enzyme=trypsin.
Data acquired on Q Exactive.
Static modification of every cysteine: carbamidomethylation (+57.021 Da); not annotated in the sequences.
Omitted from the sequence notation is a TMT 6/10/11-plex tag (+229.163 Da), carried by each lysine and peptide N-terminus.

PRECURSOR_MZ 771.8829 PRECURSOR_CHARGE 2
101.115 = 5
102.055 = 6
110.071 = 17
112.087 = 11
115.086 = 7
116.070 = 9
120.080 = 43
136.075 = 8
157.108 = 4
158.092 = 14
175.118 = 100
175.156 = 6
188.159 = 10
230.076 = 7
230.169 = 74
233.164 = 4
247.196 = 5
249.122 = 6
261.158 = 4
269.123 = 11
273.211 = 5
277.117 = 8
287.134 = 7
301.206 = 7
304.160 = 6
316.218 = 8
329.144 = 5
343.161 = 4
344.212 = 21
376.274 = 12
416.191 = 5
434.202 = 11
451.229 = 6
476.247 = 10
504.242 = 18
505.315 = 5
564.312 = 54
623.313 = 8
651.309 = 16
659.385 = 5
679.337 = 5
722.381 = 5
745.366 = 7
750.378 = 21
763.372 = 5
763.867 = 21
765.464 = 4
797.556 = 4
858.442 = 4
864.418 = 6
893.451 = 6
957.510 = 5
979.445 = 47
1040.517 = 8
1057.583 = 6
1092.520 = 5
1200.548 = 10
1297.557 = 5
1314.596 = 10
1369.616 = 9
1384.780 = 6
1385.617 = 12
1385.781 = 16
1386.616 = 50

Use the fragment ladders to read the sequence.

From precursor m/z 771.8829 and charge 2+, the neutral mass comes to 1541.751 Da.

y-ion ladder, read starting at the C-terminus, from H2O plus a proton (19.018):
y1 175.118: +156.100 = R
y2 304.160: +129.042 = E
y3 451.229: +147.069 = F
y4 564.312: +113.083 = L/I
y5 679.337: +115.025 = D
Taking the last y ion from MH+ leaves 863.42 = an unresolved gap

b series, N-terminal residue first, counted from a proton (1.007):
b1 344.212: +343.205 = N with the terminal +229.16
b2 504.242: +160.030 = C(+57.02)
b3 651.309: +147.067 = F
b4 750.378: +99.069 = V
b5 864.418: +114.040 = N
b6 979.445: +115.027 = D
b7 1092.520: +113.075 = L/I
The gap from the last b ion to the whole peptide (MH+, less water) is 432.23, which corresponds to an unresolved gap

The peptide NCFVNDIFER is the match, with a theoretical mass of 1541.750 Da. Caveat: nothing in these steps tells L from I.

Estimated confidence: confident, 99%
Labelled peaks: 102.055 [Imm-E], 112.087 [Imm-R-17], 120.080 [Imm-F], 157.108 [y(1)-18], 158.092 [y(1)-17], 175.118 [y(1)], 230.076 [int(ND)], 230.169 [intact tag], 233.164 [int(IF-28)], 249.122 [int(FE-28)], 261.158 [int(IF)], 277.117 [int(FE)], 287.134 [y(2)-17], 304.160 [y(2)], 316.218 [a(1)], 329.144 [int(VND)], 343.161 [int(NDI)], 344.212 [b(1)], 434.202 [y(3)-17], 451.229 [y(3)], 476.247 [a(2)], 504.242 [b(2)], 564.312 [y(4)], 623.313 [a(3)], 651.309 [b(3)], 679.337 [y(5)], 722.381 [a(4)], 750.378 [b(4)], 763.372 [precursor-17(2+)], 864.418 [b(5)], 979.445 [b(6)], 1092.520 [b(7)]